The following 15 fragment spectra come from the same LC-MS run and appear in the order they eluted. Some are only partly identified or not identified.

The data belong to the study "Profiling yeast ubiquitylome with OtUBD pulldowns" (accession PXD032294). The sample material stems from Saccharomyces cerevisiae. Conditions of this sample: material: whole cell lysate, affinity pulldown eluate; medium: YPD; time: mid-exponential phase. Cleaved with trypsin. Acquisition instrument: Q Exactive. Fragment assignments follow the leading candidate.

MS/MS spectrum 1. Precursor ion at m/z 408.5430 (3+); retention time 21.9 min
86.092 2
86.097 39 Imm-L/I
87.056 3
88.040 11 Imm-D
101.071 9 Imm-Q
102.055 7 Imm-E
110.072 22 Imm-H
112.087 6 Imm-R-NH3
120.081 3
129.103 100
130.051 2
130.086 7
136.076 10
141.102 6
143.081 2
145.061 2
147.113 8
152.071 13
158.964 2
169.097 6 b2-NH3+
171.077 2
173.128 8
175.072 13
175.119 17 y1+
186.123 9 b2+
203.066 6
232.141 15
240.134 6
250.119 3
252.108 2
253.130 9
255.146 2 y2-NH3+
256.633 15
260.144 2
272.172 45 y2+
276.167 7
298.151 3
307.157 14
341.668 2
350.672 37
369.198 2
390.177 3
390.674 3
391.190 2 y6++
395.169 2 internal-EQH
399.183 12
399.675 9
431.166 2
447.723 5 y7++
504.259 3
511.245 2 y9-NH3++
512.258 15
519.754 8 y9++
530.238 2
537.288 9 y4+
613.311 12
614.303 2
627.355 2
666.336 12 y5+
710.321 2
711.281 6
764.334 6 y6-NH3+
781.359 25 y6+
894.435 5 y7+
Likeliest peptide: GKGSIDEQHPR
Match probability: 98%
Calculated monoisotopic mass: 1222.6054 Da; Cleavage: one end was not made by the enzyme; Residues whose order the peaks leave open: G1-K2, G3-S4, Q8-H9

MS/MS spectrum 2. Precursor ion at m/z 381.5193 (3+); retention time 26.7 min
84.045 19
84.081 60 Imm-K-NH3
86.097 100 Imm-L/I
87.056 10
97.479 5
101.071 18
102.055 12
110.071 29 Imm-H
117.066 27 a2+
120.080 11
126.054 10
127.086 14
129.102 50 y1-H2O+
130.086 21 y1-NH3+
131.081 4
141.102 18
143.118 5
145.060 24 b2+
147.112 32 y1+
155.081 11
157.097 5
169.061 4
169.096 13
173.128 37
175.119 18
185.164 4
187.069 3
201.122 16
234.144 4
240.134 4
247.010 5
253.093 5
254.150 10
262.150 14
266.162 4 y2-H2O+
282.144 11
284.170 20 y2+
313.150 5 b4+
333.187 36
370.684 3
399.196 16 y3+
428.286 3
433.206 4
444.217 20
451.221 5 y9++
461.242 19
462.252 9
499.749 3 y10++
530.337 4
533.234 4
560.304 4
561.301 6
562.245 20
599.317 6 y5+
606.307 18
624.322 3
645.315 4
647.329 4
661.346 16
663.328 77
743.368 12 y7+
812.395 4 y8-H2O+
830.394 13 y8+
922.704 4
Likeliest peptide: SGPASGSSLDHK
Match probability: 99%
Calculated monoisotopic mass: 1141.5364 Da; Cleavage: one end was not made by the enzyme; Residues whose order the peaks leave open: S1-G2, G6-S7, S8-L9

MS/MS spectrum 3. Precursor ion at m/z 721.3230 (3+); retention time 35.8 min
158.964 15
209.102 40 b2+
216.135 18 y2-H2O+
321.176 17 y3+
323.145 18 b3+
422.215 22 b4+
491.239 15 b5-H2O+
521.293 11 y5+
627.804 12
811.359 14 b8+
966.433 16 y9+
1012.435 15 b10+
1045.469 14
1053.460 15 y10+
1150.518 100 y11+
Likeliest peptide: AHNVSTSNNSPSTDNDSISKS
Match probability: 90%
Calculated monoisotopic mass: 2160.9519 Da; Cleavage: one end was not made by the enzyme; Residues whose order the peaks leave open: A1-H2, S5-N8, N9-S10, T13-D16, S17-I18, S19-S21

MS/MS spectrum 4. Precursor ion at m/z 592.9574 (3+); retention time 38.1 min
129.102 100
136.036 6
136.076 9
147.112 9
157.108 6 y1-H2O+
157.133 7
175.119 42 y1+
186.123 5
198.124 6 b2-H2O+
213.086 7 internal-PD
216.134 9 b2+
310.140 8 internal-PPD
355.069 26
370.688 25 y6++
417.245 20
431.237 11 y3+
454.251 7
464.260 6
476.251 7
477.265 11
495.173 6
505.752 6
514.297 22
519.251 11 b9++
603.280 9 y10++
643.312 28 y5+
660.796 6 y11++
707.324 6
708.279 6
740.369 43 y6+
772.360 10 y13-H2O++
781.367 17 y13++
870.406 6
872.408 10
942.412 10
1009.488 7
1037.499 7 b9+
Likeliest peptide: SKIQDKEGIPPDQQR + a calcium ion in place of two protons (+37.947 Da) (site open)
Match probability: 90%

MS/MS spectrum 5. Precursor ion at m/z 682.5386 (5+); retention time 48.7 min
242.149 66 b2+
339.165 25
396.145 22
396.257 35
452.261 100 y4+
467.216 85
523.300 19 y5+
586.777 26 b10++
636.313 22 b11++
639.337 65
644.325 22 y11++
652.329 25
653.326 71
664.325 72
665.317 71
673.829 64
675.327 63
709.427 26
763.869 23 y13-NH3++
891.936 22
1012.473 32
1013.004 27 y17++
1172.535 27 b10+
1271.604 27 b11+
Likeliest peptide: LQEQEKESAEVLPQQQQQHQQQN(+0.98)QAPAHK
Match probability: 25%
Close rivals: LQEQEKESAEVLPQQQQQHQQQNQAPAHK as its M+1 isotope, 20%; LQEQEKESAEVLPQQQQQHQQQNQ(+0.98)APAHK, 5%; LQEQEKESAEVLPQQQQQHQQ(+0.98)QNQAPAHK, 5%

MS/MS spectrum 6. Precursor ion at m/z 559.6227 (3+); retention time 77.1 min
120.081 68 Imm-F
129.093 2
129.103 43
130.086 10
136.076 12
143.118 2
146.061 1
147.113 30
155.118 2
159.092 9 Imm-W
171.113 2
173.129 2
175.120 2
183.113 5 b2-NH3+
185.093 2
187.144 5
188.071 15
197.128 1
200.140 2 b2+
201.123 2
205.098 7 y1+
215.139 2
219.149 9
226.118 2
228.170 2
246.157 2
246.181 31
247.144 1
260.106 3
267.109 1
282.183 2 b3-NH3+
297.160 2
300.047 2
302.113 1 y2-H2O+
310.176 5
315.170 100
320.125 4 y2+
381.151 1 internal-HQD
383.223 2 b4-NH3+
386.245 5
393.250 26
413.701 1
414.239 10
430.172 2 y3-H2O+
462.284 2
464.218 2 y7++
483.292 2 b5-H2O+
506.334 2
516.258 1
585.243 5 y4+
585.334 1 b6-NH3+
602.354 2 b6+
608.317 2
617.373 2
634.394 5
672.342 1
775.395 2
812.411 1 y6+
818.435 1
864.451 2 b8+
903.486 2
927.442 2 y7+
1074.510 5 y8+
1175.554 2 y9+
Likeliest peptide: KAVTTTFDKVHQDW as its M+1 isotope
Match probability: 98%
Calculated monoisotopic mass: 1674.8366 Da; Residues whose order the peaks leave open: K1-A2, V3-T5, K9-V10, H11-Q12

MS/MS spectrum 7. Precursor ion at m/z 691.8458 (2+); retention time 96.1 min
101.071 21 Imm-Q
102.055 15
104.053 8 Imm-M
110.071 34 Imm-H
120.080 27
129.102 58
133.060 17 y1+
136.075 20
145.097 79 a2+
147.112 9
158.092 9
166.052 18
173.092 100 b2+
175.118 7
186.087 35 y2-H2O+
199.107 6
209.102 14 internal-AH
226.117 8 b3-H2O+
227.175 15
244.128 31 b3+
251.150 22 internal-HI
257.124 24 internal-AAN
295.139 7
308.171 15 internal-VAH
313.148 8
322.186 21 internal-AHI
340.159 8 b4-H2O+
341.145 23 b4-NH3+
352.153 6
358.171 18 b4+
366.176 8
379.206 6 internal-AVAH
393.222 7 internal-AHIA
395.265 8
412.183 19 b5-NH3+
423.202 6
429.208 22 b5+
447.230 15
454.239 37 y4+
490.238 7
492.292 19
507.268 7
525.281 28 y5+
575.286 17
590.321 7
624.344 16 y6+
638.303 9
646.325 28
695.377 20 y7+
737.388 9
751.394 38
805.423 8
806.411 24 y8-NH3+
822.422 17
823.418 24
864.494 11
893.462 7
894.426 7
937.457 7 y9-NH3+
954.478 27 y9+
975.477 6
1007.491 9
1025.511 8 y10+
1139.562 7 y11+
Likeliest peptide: TAANAMQAVAHIAN
Match probability: 99%
Calculated monoisotopic mass: 1381.6772 Da; Cleavage: one end was not made by the enzyme; Residues whose order the peaks leave open: T1-A2, M6-Q7, H11-A13

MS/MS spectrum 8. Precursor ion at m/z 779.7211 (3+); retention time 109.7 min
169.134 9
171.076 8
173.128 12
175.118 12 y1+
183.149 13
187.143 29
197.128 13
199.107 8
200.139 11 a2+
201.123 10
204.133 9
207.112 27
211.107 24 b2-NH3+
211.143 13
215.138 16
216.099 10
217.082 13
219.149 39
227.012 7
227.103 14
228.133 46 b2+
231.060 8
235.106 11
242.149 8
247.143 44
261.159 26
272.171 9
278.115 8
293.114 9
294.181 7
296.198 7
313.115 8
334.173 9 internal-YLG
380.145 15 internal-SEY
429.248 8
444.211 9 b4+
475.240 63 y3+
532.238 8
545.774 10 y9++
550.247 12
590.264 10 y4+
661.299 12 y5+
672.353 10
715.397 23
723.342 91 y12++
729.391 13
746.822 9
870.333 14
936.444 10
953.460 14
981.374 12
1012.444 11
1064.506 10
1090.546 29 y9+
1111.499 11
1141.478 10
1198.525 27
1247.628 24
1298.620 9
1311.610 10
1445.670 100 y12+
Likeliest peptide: VQSEYLGIPEEGPFKADHYR as its M+2 isotope
Match probability: 90%
Calculated monoisotopic mass: 2334.1281 Da; Residues whose order the peaks leave open: V1-Q2, S3-E4, Y5-I8, P9-E11, G12-K15, H18-Y19

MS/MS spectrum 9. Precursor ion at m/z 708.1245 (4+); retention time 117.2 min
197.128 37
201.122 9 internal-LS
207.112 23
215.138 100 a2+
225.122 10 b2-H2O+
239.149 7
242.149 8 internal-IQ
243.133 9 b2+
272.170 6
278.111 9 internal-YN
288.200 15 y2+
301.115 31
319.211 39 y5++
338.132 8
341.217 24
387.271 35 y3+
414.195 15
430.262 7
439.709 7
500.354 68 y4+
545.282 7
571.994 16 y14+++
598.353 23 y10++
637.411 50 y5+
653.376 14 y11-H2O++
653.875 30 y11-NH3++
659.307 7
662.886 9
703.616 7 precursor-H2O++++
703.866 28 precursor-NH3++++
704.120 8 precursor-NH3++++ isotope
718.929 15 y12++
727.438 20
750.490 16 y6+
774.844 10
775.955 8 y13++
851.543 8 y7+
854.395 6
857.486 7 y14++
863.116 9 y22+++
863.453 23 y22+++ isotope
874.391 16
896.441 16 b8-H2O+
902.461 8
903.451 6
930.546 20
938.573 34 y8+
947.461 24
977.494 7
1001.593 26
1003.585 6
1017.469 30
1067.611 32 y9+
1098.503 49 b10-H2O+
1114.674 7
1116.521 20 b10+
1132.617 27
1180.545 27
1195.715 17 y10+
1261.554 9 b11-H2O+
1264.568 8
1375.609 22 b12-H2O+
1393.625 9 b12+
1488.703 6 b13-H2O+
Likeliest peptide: Q(+0.98)LEDGRTLSDYNIQKESTLHLVLR
Match probability: 90%
Calculated monoisotopic mass: 2828.4668 Da; Residues whose order the peaks leave open: Q1-L2, E3-D10, I13-Q14, L23-R24

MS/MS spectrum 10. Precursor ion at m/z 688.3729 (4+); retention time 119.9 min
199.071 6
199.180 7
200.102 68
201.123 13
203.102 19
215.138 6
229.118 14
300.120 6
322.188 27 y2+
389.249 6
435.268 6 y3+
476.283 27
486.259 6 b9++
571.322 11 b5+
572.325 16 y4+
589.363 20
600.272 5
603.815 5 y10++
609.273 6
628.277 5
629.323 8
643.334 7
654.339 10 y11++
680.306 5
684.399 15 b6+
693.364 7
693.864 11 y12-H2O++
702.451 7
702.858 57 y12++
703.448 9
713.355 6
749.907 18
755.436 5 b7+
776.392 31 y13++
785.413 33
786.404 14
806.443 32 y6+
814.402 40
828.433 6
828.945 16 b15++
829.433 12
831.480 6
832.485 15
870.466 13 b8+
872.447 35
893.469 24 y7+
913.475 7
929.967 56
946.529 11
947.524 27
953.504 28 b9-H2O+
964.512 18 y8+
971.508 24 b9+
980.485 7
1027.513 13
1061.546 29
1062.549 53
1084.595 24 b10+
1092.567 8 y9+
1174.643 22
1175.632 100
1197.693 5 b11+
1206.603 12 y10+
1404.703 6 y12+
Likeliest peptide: KQNTVIADTLIFPTNQASPHHIFR as its M+2 isotope
Match probability: 99%
Calculated monoisotopic mass: 2747.4507 Da; Residues whose order the peaks leave open: K1-V5, P19-H20, F23-R24

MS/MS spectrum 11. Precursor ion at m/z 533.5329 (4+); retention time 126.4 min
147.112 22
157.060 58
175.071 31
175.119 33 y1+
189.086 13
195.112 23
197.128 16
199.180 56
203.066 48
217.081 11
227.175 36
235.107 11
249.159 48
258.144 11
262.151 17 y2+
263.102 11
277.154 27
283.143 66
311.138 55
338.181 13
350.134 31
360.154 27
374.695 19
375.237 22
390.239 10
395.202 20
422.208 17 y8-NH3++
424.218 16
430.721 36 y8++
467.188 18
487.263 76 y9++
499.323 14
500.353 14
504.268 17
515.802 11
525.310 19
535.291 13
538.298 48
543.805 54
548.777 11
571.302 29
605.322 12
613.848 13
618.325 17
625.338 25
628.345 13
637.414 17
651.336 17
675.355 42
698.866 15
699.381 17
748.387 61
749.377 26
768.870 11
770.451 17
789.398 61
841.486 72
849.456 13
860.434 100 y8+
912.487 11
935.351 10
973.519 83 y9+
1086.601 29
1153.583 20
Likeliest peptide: GLQSGDLERAQLGLGHAYSR as its M+3 isotope
Match probability: 80%

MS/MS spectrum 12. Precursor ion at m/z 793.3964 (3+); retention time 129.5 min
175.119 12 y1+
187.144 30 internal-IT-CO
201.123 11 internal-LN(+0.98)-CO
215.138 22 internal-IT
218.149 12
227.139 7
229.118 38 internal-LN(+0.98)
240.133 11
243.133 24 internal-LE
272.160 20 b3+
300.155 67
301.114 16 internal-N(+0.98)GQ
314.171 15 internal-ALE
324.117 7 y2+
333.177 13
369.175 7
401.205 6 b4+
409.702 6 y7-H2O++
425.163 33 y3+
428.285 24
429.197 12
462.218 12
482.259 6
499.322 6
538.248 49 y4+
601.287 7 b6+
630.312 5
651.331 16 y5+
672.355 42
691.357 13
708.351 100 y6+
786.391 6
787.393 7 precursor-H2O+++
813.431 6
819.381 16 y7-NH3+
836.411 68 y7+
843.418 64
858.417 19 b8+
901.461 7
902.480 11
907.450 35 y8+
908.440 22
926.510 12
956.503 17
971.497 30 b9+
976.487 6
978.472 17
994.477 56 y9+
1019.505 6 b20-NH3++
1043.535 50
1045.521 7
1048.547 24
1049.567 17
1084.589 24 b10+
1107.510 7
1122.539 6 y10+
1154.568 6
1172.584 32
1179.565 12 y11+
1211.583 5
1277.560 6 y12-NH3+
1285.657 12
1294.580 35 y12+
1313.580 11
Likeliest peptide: SALEAEKELLN(+0.98)GQSAQGIITC(+45.99)R
Match probability: 90%
Calculated monoisotopic mass: 2377.1617 Da; Residues whose order the peaks leave open: S1-L3, A5-E6, K7-E8

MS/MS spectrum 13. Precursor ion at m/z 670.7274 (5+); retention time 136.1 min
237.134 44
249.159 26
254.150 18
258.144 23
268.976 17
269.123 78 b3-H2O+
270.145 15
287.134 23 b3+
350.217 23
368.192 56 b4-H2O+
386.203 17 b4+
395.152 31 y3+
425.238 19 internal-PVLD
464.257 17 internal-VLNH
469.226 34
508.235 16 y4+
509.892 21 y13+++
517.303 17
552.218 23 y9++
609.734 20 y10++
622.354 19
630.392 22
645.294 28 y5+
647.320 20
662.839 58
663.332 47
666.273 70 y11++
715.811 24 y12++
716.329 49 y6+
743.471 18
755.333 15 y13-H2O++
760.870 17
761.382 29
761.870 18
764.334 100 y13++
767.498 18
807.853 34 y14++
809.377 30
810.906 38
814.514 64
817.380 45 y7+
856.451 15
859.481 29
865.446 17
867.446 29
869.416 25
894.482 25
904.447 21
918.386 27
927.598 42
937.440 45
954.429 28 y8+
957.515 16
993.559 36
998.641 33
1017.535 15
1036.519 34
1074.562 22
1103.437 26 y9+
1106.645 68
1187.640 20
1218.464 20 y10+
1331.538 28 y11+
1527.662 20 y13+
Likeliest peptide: NATVIVLNHPGQISAGYSPVLDC(+45.99)HTAHIAC(+45.99)R
Match probability: 90%
Calculated monoisotopic mass: 3348.5988 Da; Cleavage: one end was not made by the enzyme; Residues whose order the peaks leave open: N1-T3, I5-Y17, A29-R31

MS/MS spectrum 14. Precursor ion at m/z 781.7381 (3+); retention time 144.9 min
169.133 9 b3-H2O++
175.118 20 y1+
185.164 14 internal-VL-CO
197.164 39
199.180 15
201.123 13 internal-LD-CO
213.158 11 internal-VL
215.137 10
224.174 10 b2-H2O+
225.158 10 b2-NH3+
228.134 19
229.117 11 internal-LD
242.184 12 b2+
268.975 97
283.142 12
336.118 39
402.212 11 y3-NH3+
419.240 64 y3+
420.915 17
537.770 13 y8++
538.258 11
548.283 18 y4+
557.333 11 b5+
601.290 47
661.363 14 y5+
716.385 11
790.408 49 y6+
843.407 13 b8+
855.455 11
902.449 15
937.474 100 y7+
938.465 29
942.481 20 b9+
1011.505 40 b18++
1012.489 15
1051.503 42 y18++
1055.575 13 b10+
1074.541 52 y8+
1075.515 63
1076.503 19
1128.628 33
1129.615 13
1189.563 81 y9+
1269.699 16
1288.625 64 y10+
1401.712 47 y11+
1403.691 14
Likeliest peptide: KILDSDGNVLVDHFEIEPFR
Match probability: 99%
Calculated monoisotopic mass: 2342.1907 Da; Cleavage: one end was not made by the enzyme; Residues whose order the peaks leave open: K1-I2, L3-S5, D6-N8

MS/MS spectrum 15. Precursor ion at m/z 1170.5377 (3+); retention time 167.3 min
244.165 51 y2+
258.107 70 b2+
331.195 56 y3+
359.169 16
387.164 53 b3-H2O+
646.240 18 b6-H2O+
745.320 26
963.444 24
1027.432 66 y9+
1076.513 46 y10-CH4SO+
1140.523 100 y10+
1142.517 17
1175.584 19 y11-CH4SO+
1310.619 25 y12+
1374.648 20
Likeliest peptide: EQFSDGVGYSWIDGLKDTAEAVISDEM(+15.99)FASPK as its M+1 isotope
Match probability: 60%